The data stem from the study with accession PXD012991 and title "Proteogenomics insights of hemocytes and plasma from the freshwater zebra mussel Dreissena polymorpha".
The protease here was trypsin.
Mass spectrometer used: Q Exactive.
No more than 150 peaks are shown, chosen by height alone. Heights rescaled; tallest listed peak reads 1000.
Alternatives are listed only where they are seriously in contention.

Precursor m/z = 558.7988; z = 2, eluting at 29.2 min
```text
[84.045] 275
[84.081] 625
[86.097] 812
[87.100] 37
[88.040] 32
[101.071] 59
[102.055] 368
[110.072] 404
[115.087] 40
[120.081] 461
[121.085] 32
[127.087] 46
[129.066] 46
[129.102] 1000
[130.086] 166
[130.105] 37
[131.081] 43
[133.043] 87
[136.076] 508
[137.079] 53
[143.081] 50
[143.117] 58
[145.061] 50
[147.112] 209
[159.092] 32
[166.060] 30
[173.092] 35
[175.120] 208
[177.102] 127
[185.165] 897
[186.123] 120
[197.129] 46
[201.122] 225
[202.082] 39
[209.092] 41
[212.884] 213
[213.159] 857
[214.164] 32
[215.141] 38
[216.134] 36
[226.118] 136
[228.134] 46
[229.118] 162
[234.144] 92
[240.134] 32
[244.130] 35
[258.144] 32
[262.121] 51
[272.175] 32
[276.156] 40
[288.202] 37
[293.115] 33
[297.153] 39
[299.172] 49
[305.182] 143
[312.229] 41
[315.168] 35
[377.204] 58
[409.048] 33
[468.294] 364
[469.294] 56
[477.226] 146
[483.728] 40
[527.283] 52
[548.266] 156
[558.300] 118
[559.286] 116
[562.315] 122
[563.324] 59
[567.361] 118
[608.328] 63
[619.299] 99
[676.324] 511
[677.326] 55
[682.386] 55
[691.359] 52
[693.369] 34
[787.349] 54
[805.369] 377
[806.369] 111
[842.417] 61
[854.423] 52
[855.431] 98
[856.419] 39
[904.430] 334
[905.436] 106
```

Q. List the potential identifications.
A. VLVEGAAGDASK
Posterior probability: 0.99
Competing matches: none in contention

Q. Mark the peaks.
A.
129.102: y1-H2O
185.165: a2
213.159: b2
86.097: Imm-L/I
84.081: Imm-K-NH3
676.324: y8
805.369: y9
102.055: Imm-E
904.430: y10
84.045: Imm-E-H2O
201.122: int VE-CO
147.112: y1
130.086: y1-NH3
229.118: int VE
548.266: y6
477.226: y5
305.182: y3
806.369: y9 iso1
905.436: y10 iso1
619.299: y7
234.144: y2
101.071: int GA-CO
677.326: y8 iso1
787.349: y9-H2O
143.081: int AA
129.066: int GA
312.229: b3
115.087: int AA-CO
87.100: Imm-L/I iso1
130.105: y1-H2O iso1
216.134: y2-H2O
88.040: Imm-D
214.164: b2 iso1
Looks chimeric with: DKAAVGFEYEGKTEK (3+, m/z 557.95): b2 244.130, y2 276.156, b3 315.168, y3 377.204, y5 562.315, y6 691.359, y7 854.423